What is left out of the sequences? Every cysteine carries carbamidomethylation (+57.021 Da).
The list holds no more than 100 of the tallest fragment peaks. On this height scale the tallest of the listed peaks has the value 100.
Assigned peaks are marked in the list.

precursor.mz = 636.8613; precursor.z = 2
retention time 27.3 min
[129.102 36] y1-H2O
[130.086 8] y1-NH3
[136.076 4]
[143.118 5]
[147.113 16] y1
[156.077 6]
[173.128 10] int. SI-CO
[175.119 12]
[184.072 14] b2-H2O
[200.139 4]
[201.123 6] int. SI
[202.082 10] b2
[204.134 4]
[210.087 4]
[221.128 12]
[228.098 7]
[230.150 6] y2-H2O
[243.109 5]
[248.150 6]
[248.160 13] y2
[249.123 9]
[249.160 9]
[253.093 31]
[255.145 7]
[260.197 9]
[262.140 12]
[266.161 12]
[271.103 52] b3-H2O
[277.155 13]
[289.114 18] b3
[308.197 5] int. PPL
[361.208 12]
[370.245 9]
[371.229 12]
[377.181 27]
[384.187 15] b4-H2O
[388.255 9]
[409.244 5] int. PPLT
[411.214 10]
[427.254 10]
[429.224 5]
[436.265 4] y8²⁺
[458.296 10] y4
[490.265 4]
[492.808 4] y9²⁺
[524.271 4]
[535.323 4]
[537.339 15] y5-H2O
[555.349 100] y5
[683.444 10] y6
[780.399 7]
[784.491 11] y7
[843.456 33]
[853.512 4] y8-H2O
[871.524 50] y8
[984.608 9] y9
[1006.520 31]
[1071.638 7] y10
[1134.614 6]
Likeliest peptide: (carb)-GTSISTKPPLTK (99%)
Molecular formula: C55H97N15O19 | Precursor mass error: -0.4 ppm | Explained intensity: 55% | Bonds covered: 9 of 11 | Precursor neutral mass: 1271.708 Da | Residues whose order the peaks leave open: G1-T2, P9-L10

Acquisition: The material is from Homo sapiens. Sample details: clinical group: histologically normal; time: adult; material: CD4+ T cells; extract: basic reversed-phase peptide fractionation; method: basic reversed-phase fractionation, LTQ Orbitrap Elite; fraction: 01. Protein cleavage by trypsin. Which fragmentation method? HCD.